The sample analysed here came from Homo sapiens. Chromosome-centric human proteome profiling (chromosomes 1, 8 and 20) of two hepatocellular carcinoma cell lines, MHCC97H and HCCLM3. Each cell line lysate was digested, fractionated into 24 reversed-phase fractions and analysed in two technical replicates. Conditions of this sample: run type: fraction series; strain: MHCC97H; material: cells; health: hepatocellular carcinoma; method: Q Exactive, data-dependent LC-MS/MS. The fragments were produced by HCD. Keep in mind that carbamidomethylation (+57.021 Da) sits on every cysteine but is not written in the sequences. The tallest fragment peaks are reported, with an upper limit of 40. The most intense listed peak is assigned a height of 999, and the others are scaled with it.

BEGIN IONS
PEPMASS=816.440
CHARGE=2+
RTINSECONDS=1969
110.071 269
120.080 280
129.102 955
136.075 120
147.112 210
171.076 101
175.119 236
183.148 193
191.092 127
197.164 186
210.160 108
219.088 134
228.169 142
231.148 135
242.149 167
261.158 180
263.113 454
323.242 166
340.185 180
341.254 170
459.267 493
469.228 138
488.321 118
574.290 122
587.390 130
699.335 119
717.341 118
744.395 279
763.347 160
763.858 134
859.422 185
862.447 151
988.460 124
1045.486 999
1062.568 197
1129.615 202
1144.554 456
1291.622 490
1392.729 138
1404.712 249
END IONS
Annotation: 120.080 [immonium F], 175.119 [y1], 210.160 [b2-18], 228.169 [b2], 261.158 [IF internal], 323.242 [b3-18], 341.254 [b3], 459.267 [y5], 488.321 [b4], 574.290 [y6], 587.390 [b5], 744.395 [y8], 859.422 [y9], 988.460 [y10], 1045.486 [y11], 1144.554 [y12], 1291.622 [y13], 1404.712 [y14]
Top candidate: KVIFVGEDAVDAGGVR, probability 99%
Modified residues: none
Chemical formula: C72H118N20O23
Theoretical neutral mass: 1630.8679 Da
Intensity explained: 52%
Cleavages seen: 10 of 15
Protein: Probable E3 ubiquitin-protein ligase HERC4 (HERC4, Q5GLZ8)
Position in protein: 739-754
Organism: Homo sapiens
Measured neutral mass: 1630.865 Da